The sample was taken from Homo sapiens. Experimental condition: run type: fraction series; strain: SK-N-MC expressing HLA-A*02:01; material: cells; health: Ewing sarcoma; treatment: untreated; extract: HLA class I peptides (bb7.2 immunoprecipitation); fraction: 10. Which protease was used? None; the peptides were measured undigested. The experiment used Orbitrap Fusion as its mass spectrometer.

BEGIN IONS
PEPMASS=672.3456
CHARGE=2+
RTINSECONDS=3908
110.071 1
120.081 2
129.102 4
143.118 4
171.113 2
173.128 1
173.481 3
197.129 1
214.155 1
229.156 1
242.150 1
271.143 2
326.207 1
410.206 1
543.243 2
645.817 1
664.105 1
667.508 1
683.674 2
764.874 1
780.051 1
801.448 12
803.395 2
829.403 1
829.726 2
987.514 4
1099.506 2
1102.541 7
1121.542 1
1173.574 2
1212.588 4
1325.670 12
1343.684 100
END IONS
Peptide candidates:
- GLADGEPDRTSLL [confident]
Modifications: none; Elemental formula: C56H94N16O22; Calculated mass: 1342.6729 Da; Mass error: +2.8 ppm; Matched intensity: 77%; Bonds covered: 6 of 12; From protein: Oxysterol-binding protein-related protein 8 (OSBPL8, Q9BZF1); Position in protein: 4-16; Taxon: Homo sapiens; Neutral mass: 1342.677 Da; Order taken from the database: G1-L2, G5-E6, P7-S11
Fragment annotation: a2 (143.118), b2 (171.113), a3 (214.155), b3 (242.150), b6 (543.243), y7 (801.448), y9 (987.514), b11 (1099.506), y10 (1102.541), y11 (1173.574), b12 (1212.588), precursor (1343.684)